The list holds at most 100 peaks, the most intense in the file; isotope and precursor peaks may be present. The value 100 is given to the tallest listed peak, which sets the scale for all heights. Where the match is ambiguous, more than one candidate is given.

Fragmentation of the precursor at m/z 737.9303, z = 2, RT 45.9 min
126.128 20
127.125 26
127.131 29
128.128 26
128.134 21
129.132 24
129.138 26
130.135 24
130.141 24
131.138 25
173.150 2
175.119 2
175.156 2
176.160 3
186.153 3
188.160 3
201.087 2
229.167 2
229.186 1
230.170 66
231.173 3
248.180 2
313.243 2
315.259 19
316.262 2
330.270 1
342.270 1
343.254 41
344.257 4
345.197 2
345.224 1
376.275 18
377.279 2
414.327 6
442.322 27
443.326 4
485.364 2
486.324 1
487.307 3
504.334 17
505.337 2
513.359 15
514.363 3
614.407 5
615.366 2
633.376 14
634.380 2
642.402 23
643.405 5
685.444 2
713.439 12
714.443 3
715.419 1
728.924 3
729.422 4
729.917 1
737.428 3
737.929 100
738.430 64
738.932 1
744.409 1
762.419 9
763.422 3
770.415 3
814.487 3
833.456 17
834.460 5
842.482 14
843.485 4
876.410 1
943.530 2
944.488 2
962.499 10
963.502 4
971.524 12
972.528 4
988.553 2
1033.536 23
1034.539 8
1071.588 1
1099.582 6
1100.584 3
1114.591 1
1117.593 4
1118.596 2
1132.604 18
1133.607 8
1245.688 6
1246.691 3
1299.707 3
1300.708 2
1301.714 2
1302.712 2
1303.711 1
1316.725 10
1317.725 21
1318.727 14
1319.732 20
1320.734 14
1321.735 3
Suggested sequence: [+229.1629]-LVAEAEEQK[+229.1629], probability 0.99
Modified residues: a TMT 6/10/11-plex tag on the N-terminus and a TMT 6/10/11-plex tag on K9 | Molecular formula: C59[13C]8H113N13[15N]2O21 | Monoisotopic mass: 1473.8445 Da | Bond coverage: 8 of 8 | Source protein: Transport and Golgi organization protein 1 (Tango1, Q9VMA7) | Residues the ladder does not order: none
Fragment ions:
| m/z | ion |
|---|---|
| 126.128 | reporter ion |
| 127.125 | reporter ion |
| 127.131 | reporter ion |
| 128.128 | reporter ion |
| 128.134 | reporter ion |
| 129.132 | reporter ion |
| 129.138 | reporter ion |
| 130.135 | reporter ion |
| 130.141 | reporter ion |
| 131.138 | reporter ion |
| 201.087 | internal AE |
| 230.170 | whole tag |
| 231.173 | whole tag iso1 |
| 315.259 | a1 |
| 316.262 | a1 iso1 |
| 343.254 | b1 |
| 344.257 | b1 iso1 |
| 376.275 | y1 |
| 377.279 | y1 iso1 |
| 414.327 | a2 |
| 442.322 | b2 |
| 443.326 | b2 iso1 |
| 485.364 | a3 |
| 486.324 | y2-H2O |
| 487.307 | y2-NH3 |
| 504.334 | y2 |
| 505.337 | y2 iso1 |
| 513.359 | b3 |
| 514.363 | b3 iso1 |
| 614.407 | a4 |
| 615.366 | y3-H2O |
| 633.376 | y3 |
| 634.380 | y3 iso1 |
| 642.402 | b4 |
| 643.405 | b4 iso1 |
| 685.444 | a5 |
| 713.439 | b5 |
| 714.443 | b5 iso1 |
| 728.924 | prec-H2O^2 |
| 729.422 | prec-NH3^2 |
| 729.917 | prec-NH3^2 iso1 |
| 737.929 | prec^2 |
| 738.430 | prec^2 iso1 |
| 738.932 | prec^2 iso2 |
| 744.409 | y4-H2O |
| 762.419 | y4 |
| 763.422 | y4 iso1 |
| 814.487 | a6 |
| 833.456 | y5 |
| 834.460 | y5 iso1 |
| 842.482 | b6 |
| 843.485 | b6 iso1 |
| 943.530 | a7 |
| 944.488 | y6-H2O |
| 962.499 | y6 |
| 963.502 | y6 iso1 |
| 971.524 | b7 |
| 972.528 | b7 iso1 |
| 1033.536 | y7 |
| 1034.539 | y7 iso1 |
| 1071.588 | a8 |
| 1099.582 | b8 |
| 1100.584 | b8 iso1 |
| 1114.591 | y8-H2O |
| 1132.604 | y8 |
| 1133.607 | y8 iso1 |

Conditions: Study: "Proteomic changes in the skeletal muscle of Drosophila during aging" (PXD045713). Organism: Drosophila melanogaster. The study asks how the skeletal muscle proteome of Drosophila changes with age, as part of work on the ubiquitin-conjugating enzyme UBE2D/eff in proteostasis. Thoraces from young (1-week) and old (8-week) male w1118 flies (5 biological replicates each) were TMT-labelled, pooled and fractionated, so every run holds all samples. Recorded for this sample: run type: fraction series; strain: w1118; material: thorax (skeletal muscle), male; mixed conditions: age 1 week and 8 weeks; fraction: 9. Digestion enzyme: trypsin. Instrument = Orbitrap Fusion; fragmentation = HCD.